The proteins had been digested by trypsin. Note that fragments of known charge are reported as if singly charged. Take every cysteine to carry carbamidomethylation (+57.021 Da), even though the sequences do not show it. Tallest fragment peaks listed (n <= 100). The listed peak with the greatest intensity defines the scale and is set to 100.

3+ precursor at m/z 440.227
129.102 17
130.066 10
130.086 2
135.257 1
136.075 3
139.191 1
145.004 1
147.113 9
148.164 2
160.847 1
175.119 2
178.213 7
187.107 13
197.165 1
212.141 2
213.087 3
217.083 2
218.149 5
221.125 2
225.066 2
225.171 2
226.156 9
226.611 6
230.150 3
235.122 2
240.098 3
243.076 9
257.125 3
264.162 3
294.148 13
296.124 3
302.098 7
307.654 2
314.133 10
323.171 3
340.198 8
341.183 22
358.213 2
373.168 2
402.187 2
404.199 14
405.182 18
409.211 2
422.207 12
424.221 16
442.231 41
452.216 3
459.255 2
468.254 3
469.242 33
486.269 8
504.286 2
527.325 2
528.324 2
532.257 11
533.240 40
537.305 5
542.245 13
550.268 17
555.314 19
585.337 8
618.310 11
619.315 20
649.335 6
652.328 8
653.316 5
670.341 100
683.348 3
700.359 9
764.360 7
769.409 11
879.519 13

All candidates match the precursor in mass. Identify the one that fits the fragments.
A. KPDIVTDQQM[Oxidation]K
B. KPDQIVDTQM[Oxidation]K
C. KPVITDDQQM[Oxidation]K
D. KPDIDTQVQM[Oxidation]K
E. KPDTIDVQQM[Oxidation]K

E, peptide KPDTIDVQQM[Oxidation]K. b and y ions matched: 7 for A, 7 for B, 6 for C, 7 for D and 12 for E.

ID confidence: secure
Labelled peaks:
mz,ion
670.34,b6
442.23,b4
533.24,y4-NH3
341.18,b3
555.31,b5
405.18,y3-NH3
129.10,y1-H2O
550.27,y4
424.22,b4-H2O
404.20,y3-H2O
294.15,y2
542.25,int(PDTID)
422.21,y3
532.26,y4-H2O
769.41,b7
314.13,int(PDT)
226.16,b2
700.36,y6-CH4SO
147.11,y1
486.27,y4-CH4SO
585.34,y5-CH4SO
652.33,b6-H2O
764.36,y6
649.34,y5
537.31,b5-H2O
653.32,b6-NH3
257.13,int(QQ)
323.17,b3-H2O
213.09,int(PD)
230.15,y2-CH4SO
296.12,int(PDT-H2O)
130.09,y1-NH3
217.08,int(DT)